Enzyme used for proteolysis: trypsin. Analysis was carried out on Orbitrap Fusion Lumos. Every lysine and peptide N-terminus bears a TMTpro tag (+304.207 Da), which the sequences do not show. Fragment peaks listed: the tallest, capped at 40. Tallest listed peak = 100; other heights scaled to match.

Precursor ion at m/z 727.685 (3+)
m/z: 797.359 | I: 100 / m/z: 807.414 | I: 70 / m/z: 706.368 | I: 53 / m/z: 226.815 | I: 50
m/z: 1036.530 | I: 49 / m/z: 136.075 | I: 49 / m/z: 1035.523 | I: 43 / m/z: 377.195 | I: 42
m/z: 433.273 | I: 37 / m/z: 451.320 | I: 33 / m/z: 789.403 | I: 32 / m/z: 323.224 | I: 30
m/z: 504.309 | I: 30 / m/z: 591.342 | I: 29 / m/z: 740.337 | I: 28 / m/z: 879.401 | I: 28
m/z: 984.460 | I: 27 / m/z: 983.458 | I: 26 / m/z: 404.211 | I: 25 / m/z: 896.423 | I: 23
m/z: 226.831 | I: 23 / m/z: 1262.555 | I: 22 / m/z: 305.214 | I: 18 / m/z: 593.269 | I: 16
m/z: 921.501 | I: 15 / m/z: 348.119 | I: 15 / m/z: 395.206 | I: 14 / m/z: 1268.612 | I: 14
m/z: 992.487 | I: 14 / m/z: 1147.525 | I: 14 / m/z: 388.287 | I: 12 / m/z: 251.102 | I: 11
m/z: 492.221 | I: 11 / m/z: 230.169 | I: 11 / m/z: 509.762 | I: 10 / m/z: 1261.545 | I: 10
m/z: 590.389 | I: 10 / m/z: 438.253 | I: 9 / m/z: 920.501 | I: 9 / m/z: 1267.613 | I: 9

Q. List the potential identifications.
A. QASDTIDYSVGFTDMAR
Confidence: very strong, 99%

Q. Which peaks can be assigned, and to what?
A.
| m/z | ion |
|---|---|
| 797.359 | y7 |
| 807.414 | b5 |
| 706.368 | b4 |
| 1036.530 | b7 13C |
| 136.075 | Y immonium |
| 1035.523 | b7 |
| 377.195 | y3 |
| 433.273 | b1 |
| 789.403 | b5-H2O |
| 504.309 | b2 |
| 591.342 | b3 |
| 740.337 | y6 |
| 879.401 | y8-NH3 |
| 984.460 | y9 13C |
| 983.458 | y9 |
| 896.423 | y8 |
| 305.214 | whole tag |
| 593.269 | y5 |
| 348.119 | int TDM |
| 251.102 | int YS |
| 492.221 | y4 |
| 1261.545 | y11 |
| 920.501 | b6 |
| 1267.613 | b9-H2O |